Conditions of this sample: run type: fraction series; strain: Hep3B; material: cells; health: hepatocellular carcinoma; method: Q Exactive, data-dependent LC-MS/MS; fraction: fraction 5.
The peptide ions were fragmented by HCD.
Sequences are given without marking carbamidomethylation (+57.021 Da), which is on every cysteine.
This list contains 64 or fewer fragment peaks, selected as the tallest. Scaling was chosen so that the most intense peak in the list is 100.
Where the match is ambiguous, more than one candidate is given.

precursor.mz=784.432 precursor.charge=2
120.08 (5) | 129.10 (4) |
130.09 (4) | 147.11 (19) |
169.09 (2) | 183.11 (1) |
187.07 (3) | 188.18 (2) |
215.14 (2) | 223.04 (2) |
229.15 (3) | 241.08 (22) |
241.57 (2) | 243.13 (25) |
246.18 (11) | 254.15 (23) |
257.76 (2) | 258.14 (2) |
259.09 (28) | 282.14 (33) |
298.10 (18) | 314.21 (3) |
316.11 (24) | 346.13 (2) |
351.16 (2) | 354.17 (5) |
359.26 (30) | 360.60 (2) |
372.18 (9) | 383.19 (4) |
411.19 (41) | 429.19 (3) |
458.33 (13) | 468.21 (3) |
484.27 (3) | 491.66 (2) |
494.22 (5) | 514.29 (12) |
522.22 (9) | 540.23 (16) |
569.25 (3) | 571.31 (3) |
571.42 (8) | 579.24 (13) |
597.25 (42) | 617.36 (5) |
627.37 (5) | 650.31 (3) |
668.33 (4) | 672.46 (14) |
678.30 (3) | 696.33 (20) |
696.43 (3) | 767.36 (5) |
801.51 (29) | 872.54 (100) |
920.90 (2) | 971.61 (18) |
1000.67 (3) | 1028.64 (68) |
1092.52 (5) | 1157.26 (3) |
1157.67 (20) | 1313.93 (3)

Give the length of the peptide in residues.
Peptide length = 15 residues.

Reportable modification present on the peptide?
Yes, the peptide has cyclisation to pyroglutamate on the N-terminus.

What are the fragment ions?
m/z 147.11: y1
m/z 246.18: y2
m/z 359.26: y3
m/z 458.33: y4
m/z 571.42: y5
m/z 672.46: y6
m/z 801.51: y7
m/z 872.54: y8
m/z 971.61: y9
m/z 1028.64: y10
m/z 1157.67: y11
m/z 282.14: b3
m/z 411.19: b4
m/z 540.23: b5
m/z 597.25: b6
m/z 696.33: b7
m/z 767.36: b8
m/z 129.10: y1-H2O
m/z 130.09: y1-NH3
m/z 229.15: y2-NH3
m/z 522.22: b5-H2O
m/z 579.24: b6-H2O
m/z 678.30: b7-H2O
m/z 1092.52: b11-H2O
m/z 254.15: a3
m/z 383.19: a4
m/z 668.33: a7
m/z 187.07: internal-EG
m/z 215.14: internal-TL
m/z 241.08: internal-EE-H2O
m/z 243.13: internal-LE
m/z 259.09: internal-EE
m/z 298.10: internal-EEG-H2O
m/z 314.21: internal-TLV
m/z 316.11: internal-EEG
m/z 354.17: internal-LEE-H2O
m/z 372.18: internal-LEE
m/z 429.19: internal-GLEE

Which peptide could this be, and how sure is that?
(-17.03)-QGLEEGVAETLVLVK [99%]

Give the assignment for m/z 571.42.
The peak at m/z 571.42 is assigned to y5, which represents the last 5 residues (LVLVK), charge 1+.